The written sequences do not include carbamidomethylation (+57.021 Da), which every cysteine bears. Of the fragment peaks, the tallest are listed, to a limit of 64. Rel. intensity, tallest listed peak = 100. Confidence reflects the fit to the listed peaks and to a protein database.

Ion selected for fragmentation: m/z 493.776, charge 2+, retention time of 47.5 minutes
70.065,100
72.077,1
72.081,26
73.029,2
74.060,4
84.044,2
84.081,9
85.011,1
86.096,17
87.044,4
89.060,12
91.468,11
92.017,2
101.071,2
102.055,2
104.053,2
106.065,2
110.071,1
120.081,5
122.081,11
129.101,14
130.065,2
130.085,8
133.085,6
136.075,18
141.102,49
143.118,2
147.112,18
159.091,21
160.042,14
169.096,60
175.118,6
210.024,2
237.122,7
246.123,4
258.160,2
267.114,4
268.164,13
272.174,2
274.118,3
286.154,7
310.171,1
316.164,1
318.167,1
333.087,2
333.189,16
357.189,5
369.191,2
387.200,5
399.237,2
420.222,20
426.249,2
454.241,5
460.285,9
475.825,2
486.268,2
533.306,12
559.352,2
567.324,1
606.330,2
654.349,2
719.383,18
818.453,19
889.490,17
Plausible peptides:
* PAVWLSWK: 99%
Mods: none
Elemental formula: C50H71N11O10
Monoisotopic mass: 985.5385 Da
Bond coverage: 7 of 7
From protein: Roundabout homolog 4 (ROBO4, Q8WZ75)
Protein positions: 262-269
Stretches of unproven order: none
Annotated peaks:
mz,ion
70.065,immonium P
72.081,immonium V
84.081,immonium K-17
86.096,immonium L/I
129.101,y1-18
130.085,y1-17
141.102,a2
147.112,y1
159.091,immonium W
169.096,b2
246.123,int SW-28
258.160,int VW-28
268.164,b3
274.118,int SW
286.154,int VW
316.164,y2-17
333.189,y2
357.189,int AVW
369.191,int WLS-18
387.200,int WLS
399.237,int VWL
420.222,y3
426.249,a4
454.241,b4
486.268,int VWLS
533.306,y4
567.324,b5
719.383,y5
818.453,y6
889.490,y7

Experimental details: The specimen is from Homo sapiens. Sample conditions: material: urine; time: within 72 hours of birth; extract: MStern Blotting tryptic digest. The protease here was trypsin. The instrument in this experiment was Q Exactive; ions were fragmented by HCD.